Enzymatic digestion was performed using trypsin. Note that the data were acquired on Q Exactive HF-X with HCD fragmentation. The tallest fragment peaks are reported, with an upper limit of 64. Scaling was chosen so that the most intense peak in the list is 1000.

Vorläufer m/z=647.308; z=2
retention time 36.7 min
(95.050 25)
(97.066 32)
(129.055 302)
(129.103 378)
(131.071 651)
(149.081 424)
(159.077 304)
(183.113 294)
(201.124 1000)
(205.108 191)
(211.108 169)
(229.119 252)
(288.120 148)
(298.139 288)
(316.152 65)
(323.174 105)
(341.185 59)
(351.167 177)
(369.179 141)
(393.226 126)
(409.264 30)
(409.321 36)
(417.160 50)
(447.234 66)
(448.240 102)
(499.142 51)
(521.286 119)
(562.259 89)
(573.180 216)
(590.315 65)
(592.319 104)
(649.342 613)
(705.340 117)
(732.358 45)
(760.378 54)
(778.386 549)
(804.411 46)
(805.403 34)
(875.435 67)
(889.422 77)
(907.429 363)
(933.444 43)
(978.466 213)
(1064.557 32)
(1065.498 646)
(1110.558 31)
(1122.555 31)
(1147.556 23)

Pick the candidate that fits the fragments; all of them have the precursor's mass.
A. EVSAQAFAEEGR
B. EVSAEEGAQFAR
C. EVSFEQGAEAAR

B, sequence EVSAEEGAQFAR. Matched b and y ions: 6 for A, 10 for B and 4 for C.

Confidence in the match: 0.99
Fragment matches: 159.077 = int SA, 201.124 = a2, 211.108 = b2-H2O, 229.119 = b2, 288.120 = int SAE, 298.139 = b3-H2O, 316.152 = b3, 369.179 = b4-H2O, 393.226 = y3, 417.160 = int SAEE, 521.286 = y4, 592.319 = y5, 649.342 = y6, 760.378 = y7-H2O, 778.386 = y7, 889.422 = y8-H2O, 907.429 = y8, 978.466 = y9, 1065.498 = y10